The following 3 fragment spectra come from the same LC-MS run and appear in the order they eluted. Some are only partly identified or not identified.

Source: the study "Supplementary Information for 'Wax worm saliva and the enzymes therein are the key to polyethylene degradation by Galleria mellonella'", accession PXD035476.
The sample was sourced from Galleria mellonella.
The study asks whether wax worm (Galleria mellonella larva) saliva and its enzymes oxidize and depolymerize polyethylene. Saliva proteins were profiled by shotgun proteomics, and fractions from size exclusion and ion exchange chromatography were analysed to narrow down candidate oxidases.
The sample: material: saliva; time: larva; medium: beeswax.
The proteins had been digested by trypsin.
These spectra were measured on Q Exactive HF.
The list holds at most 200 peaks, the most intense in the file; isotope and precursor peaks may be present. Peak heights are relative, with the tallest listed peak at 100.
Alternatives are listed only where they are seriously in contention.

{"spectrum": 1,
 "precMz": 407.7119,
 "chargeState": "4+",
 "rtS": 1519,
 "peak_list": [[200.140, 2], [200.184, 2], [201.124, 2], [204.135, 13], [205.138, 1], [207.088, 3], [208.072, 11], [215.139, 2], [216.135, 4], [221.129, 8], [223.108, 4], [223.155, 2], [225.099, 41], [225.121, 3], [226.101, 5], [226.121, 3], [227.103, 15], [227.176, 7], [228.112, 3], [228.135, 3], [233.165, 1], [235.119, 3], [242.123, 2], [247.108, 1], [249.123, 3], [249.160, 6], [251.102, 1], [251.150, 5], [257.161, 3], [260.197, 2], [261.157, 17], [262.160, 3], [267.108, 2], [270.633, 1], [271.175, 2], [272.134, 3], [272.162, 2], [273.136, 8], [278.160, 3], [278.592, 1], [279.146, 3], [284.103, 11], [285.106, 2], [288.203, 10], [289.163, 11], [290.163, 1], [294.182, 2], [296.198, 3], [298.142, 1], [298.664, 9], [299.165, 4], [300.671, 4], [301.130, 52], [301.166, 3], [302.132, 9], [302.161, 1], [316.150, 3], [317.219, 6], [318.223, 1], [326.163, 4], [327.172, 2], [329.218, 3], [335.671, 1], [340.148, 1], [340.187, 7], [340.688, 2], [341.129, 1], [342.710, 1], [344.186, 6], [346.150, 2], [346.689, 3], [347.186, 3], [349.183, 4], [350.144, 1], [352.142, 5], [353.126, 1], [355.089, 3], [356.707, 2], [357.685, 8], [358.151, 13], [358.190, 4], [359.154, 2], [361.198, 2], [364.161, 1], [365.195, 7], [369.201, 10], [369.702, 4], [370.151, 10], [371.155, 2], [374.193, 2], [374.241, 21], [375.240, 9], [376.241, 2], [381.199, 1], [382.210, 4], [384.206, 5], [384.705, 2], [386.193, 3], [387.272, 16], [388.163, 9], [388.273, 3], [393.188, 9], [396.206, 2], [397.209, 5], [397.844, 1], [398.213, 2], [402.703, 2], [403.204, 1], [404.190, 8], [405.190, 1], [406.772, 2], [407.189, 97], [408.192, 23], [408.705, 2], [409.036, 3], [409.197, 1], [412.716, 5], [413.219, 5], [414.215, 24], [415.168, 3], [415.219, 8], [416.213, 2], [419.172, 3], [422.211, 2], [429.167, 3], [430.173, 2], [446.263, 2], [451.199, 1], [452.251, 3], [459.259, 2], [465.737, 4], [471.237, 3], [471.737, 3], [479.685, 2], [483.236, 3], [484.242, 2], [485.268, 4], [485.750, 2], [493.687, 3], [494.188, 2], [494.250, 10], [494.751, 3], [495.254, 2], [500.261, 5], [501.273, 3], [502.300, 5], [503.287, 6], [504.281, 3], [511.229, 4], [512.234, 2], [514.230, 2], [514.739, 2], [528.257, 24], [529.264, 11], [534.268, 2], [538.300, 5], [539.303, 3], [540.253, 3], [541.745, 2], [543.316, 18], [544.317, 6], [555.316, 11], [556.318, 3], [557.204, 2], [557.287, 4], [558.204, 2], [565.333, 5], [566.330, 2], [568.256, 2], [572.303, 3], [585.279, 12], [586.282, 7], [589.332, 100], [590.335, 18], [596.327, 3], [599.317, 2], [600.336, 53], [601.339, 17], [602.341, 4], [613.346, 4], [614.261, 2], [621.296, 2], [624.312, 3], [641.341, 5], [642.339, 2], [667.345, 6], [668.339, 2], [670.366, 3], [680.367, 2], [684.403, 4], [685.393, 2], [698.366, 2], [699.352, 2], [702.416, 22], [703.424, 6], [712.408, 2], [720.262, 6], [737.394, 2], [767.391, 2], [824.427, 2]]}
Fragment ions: 204.135: y(1), 261.157: y(2), 374.241: y(3), 503.287: y(4), 600.336: y(5), 300.671: y(5)(2+), 737.394: y(6), 369.201: y(6)(2+), 824.427: y(7), 412.716: y(7)(2+), 494.250: y(8)(2+), 301.130: b(2), 414.215: b(3), 528.257: b(4), 641.341: b(5), 402.703: b(6)(2+), 485.268: y(4)-H2O, 396.206: b(3)-H2O, 511.229: b(4)-NH3, 624.312: b(5)-NH3, 273.136: a(2), 500.261: a(4), 613.346: a(5), 340.187: internal PEL, 346.150: internal HPE-H2O, 364.161: internal HPE, 365.195: internal HLN, 370.151: internal YSH-H2O, 388.163: internal YSH, 397.209: internal PELG, 504.281: internal LNIY, 205.138: y(1) M+1, 262.160: y(2) M+1, 302.132: b(2) M+1, 369.702: y(6)(2+) M+1, 371.155: internal YSH-H2O M+1, 398.213: internal PELG M+1, 403.204: b(6)(2+) M+1, 413.219: y(7)(2+) M+1, 415.219: b(3) M+1, 494.751: y(8)(2+) M+1, 495.254: y(8)(2+) M+2, 512.234: b(4)-NH3 M+1, 529.264: b(4) M+1, 601.339: y(5) M+1, 602.341: y(5) M+2, 642.339: b(5) M+1
Interpretation: YHLNIYSHPELGK(cam)
Probability correct: 65%
Runners-up: YHLNIYSHPE(cam)LGK (5%); something else (30%)

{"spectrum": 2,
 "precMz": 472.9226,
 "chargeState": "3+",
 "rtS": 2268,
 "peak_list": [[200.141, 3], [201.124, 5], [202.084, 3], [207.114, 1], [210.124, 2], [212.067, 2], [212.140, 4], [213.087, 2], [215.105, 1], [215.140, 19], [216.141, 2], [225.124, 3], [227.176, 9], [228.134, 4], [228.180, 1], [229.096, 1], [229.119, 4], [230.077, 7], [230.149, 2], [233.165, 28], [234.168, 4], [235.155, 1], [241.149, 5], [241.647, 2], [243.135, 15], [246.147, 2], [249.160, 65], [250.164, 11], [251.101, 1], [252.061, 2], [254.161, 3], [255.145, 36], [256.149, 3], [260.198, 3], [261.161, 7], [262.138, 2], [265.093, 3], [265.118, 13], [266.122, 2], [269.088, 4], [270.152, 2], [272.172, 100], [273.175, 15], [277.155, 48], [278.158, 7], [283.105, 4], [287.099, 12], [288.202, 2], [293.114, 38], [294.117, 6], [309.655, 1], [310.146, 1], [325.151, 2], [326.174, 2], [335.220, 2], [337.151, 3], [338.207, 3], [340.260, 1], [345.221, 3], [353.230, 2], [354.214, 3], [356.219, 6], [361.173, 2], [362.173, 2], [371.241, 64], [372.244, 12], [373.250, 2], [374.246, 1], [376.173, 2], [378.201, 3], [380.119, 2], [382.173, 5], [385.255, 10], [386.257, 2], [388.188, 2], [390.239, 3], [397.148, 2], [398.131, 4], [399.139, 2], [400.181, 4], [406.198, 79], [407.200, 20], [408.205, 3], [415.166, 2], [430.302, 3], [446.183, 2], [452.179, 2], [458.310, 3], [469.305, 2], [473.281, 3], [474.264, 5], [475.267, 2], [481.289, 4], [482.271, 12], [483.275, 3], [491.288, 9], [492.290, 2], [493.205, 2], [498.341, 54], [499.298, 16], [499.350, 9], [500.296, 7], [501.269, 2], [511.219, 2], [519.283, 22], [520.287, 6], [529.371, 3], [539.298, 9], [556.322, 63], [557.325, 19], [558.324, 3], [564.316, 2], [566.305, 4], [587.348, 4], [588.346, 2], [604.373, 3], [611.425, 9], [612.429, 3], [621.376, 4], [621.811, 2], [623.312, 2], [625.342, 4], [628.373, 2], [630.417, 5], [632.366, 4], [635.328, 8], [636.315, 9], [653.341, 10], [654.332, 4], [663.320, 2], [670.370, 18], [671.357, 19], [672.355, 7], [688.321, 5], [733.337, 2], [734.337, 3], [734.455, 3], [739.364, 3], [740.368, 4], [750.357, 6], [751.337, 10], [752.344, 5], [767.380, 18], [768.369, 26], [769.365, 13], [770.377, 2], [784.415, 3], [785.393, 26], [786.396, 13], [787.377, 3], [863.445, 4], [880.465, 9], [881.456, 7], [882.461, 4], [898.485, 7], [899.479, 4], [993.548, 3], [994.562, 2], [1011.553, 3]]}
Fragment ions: 272.172: y(2), 371.241: y(3), 499.298: y(4), 556.322: y(5), 671.357: y(6), 785.393: y(7), 898.485: y(8), 1011.553: y(9), 277.155: b(2), 406.198: b(3), 519.283: b(4), 632.366: b(5), 254.161: y(2)-H2O, 255.145: y(2)-NH3, 353.230: y(3)-H2O, 354.214: y(3)-NH3, 481.289: y(4)-H2O, 482.271: y(4)-NH3, 539.298: y(5)-NH3, 270.152: y(5)-NH3(2+), 768.369: y(7)-NH3, 881.456: y(8)-NH3, 388.188: b(3)-H2O, 501.269: b(4)-H2O, 249.160: a(2), 378.201: a(3), 491.288: a(4), 604.373: a(5), 200.141: internal LN-CO, 202.084: internal NN(deam)-CO, 215.140: internal EL-CO, 225.124: internal EL-H2O, 227.176: internal LL, 228.134: internal LN, 230.077: internal NN(deam), 243.135: internal EL, 265.118: internal YE-CO, 287.099: internal NN(deam)G, 293.114: internal YE, 338.207: internal ELL-H2O, 356.219: internal ELL, 400.181: internal LNN(deam)G, 216.141: internal EL-CO M+1, 228.180: internal LL M+1, 250.164: a(2) M+1, 256.149: y(2)-NH3 M+1, 266.122: internal YE-CO M+1, 273.175: y(2) M+1, 278.158: b(2) M+1, 294.117: internal YE M+1, 372.244: y(3) M+1, 373.250: y(3) M+2, 407.200: b(3) M+1, 408.205: b(3) M+2, 483.275: y(4)-NH3 M+1, 492.290: a(4) M+1, 520.287: b(4) M+1, 557.325: y(5) M+1, 558.324: y(5) M+2, 672.355: y(6) M+1, 769.365: y(7)-NH3 M+1, 786.396: y(7) M+1, 882.461: y(8)-NH3 M+1
Interpretation: IYELLNN(deam)GQVPR
Probability correct: 85%
Runners-up: IYELLN(deam)NGQVPR (15%)

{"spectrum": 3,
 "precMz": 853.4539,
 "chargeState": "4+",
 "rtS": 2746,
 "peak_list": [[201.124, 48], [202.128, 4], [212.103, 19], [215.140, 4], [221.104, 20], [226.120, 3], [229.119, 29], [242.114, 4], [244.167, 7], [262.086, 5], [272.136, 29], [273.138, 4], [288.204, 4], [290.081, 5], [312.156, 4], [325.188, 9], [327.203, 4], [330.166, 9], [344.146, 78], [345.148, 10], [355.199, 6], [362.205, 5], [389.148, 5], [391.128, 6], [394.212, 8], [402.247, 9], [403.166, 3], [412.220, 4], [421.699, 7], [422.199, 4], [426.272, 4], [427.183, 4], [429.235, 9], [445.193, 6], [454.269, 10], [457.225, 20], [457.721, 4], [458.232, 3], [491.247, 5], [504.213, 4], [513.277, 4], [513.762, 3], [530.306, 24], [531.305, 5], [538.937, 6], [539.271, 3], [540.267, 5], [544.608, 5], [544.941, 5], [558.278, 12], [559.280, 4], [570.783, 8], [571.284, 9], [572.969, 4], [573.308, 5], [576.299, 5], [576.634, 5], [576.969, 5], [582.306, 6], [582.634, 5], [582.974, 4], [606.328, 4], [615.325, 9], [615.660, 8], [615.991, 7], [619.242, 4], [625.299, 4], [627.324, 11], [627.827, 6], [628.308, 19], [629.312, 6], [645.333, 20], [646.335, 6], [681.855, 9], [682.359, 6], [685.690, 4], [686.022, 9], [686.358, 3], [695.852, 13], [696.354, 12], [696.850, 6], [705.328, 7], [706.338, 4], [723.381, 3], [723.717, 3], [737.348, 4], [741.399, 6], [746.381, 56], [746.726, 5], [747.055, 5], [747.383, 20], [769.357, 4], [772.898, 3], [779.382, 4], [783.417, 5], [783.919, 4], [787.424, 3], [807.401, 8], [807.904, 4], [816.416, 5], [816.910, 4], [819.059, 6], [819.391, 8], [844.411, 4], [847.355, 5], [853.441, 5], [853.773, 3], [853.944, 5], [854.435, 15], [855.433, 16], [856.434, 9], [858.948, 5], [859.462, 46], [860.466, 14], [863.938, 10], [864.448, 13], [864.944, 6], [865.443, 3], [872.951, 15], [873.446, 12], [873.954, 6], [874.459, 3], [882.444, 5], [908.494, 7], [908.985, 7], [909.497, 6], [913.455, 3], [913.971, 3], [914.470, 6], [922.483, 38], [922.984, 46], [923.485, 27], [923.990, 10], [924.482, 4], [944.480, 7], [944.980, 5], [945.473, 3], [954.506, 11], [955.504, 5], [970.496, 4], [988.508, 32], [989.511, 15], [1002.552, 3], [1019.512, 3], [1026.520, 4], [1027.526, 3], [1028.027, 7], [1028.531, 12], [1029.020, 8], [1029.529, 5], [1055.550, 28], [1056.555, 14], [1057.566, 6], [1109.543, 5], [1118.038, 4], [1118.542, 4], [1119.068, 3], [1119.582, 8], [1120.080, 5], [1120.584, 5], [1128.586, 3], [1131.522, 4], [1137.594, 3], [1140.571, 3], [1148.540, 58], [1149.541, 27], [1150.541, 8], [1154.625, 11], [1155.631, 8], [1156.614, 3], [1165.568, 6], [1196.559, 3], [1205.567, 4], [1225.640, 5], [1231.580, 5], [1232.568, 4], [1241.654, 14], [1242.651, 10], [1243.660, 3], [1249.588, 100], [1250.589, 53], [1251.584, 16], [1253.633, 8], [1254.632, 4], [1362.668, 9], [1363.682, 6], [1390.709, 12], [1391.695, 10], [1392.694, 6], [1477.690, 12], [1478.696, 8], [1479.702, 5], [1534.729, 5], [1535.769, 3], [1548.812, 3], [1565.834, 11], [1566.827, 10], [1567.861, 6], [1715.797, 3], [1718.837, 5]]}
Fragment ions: 362.205: y(3), 491.247: y(4), 628.308: y(5), 741.399: y(6), 855.433: y(7), 954.506: y(8), 1055.550: y(9), 1154.625: y(10), 1241.654: y(11), 1565.834: y(14), 783.417: y(14)(2+), 272.136: b(2), 705.328: b(6), 421.699: b(7)(2+), 457.225: b(8)(2+), 1026.520: b(9), 513.762: b(9)(2+), 1140.571: b(10), 570.783: b(10)(2+), 1253.633: b(11), 627.324: b(11)(2+), 1390.709: b(12), 695.852: b(12)(2+), 772.898: b(14)(2+), 816.416: b(15)(2+), 544.608: b(15)(3+), 872.951: b(16)(2+), 582.306: b(16)(3+), 922.483: b(17)(2+), 615.325: b(17)(3+), 1028.027: b(19)(2+), 685.690: b(19)(3+), 723.381: b(20)(3+), 1137.594: y(10)-NH3, 1548.812: y(14)-NH3, 807.401: b(15)-H2O(2+), 863.938: b(16)-H2O(2+), 864.448: b(16)-NH3(2+), 913.971: b(17)-NH3(2+), 1019.512: b(19)-NH3(2+), 1119.582: b(21)-NH3(2+), 1225.640: a(11), 242.114: internal PGS, 325.188: internal PNL, 327.203: internal VNI, 355.199: internal PGSL, 412.220: internal PNLS, 454.269: internal PGSLV, 273.138: b(2) M+1, 422.199: b(7)(2+) M+1, 544.941: b(15)(3+) M+1, 571.284: b(10)(2+) M+1, 615.660: b(17)(3+) M+1, 615.991: b(17)(3+) M+2, 627.827: b(11)(2+) M+1, 629.312: y(5) M+1, 686.022: b(19)(3+) M+1, 686.358: b(19)(3+) M+2, 696.354: b(12)(2+) M+1, 696.850: b(12)(2+) M+2, 706.338: b(6) M+1, 723.717: b(20)(3+) M+1, 783.919: y(14)(2+) M+1, 807.904: b(15)-H2O(2+) M+1, 816.910: b(15)(2+) M+1, 856.434: y(7) M+1, 864.944: b(16)-NH3(2+) M+1, 865.443: b(16)-NH3(2+) M+2, 873.446: b(16)(2+) M+1, 873.954: b(16)(2+) M+2, 874.459: b(16)(2+) M+3, 914.470: b(17)-NH3(2+) M+1, 922.984: b(17)(2+) M+1, 923.485: b(17)(2+) M+2, 923.990: b(17)(2+) M+3, 955.504: y(8) M+1, 1027.526: b(9) M+1, 1028.531: b(19)(2+) M+1, 1056.555: y(9) M+1, 1057.566: y(9) M+2, 1120.080: b(21)-NH3(2+) M+1, 1120.584: b(21)-NH3(2+) M+2, 1155.631: y(10) M+1, 1242.651: y(11) M+1, 1243.660: y(11) M+2, 1254.632: b(11) M+1, 1566.827: y(14) M+1
Interpretation: RN(deam)GVYNHAINLHPGSLVPNLSVTVNIHESQK isolated at M+2
Probability correct: 90%
Runners-up: none found